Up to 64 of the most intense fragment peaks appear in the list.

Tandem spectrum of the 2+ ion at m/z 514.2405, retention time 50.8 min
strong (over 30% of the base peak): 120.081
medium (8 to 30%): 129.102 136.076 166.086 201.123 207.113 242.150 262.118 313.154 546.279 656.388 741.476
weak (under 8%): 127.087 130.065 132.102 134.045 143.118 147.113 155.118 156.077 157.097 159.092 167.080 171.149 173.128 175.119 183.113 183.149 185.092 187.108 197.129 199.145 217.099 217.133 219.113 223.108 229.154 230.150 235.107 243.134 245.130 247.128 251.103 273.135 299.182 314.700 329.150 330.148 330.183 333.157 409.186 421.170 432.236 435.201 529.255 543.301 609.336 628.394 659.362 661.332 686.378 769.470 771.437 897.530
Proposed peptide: none found
Precursor neutral mass: 1026.466 Da

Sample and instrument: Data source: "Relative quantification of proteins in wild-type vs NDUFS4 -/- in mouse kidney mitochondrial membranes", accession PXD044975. The biological source of the sample is Mus musculus. Experimental condition: material: kidney mitochondrial membranes; genotype: wild type; health: healthy; time: age 4-5 weeks. The proteins underwent trypsin digestion. Measured on Q Exactive HF (HCD).